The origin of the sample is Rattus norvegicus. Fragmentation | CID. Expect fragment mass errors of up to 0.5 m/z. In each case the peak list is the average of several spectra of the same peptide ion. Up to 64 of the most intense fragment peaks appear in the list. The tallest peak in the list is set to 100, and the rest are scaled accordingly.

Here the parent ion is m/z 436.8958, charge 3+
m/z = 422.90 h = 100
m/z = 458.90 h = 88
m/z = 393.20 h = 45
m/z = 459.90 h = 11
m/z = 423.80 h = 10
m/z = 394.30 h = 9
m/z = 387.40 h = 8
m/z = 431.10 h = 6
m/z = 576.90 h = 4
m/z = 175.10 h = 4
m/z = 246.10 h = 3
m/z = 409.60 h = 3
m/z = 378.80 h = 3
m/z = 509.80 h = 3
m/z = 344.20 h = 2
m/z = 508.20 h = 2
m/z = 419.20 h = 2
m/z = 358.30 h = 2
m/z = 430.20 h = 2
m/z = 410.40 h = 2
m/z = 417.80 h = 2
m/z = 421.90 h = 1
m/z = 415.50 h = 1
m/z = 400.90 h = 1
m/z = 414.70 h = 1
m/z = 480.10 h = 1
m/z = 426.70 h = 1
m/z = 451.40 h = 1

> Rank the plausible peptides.
1) RLM[+15.9949]EGLEAFAR: 95%

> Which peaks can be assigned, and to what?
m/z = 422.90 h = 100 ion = b7++
m/z = 458.90 h = 88 ion = b8++
m/z = 393.20 h = 45 ion = y3
m/z = 459.90 h = 11 ion = n/a
m/z = 423.80 h = 10 ion = n/a
m/z = 394.30 h = 9 ion = y3 iso1
m/z = 387.40 h = 8 ion = n/a
m/z = 431.10 h = 6 ion = precursor-H2O+++
m/z = 576.90 h = 4 ion = y10++
m/z = 175.10 h = 4 ion = y1
m/z = 246.10 h = 3 ion = y2
m/z = 409.60 h = 3 ion = n/a
m/z = 378.80 h = 3 ion = n/a
m/z = 509.80 h = 3 ion = n/a
m/z = 344.20 h = 2 ion = n/a
m/z = 508.20 h = 2 ion = n/a
m/z = 419.20 h = 2 ion = n/a
m/z = 358.30 h = 2 ion = n/a
m/z = 430.20 h = 2 ion = n/a
m/z = 410.40 h = 2 ion = n/a
m/z = 417.80 h = 2 ion = n/a
m/z = 421.90 h = 1 ion = n/a
m/z = 415.50 h = 1 ion = n/a
m/z = 400.90 h = 1 ion = n/a
m/z = 414.70 h = 1 ion = n/a
m/z = 480.10 h = 1 ion = n/a
m/z = 426.70 h = 1 ion = n/a
m/z = 451.40 h = 1 ion = n/a

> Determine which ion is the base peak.
The signal at m/z 422.90 is annotated b7++: the first 7 residues (RLMEGLE), charge 2+.

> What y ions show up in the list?
y1, y2, y3 and y10.

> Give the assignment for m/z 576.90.
It is y10++ at m/z 576.90: the last 10 residues (LMEGLEAFAR), charge 2+.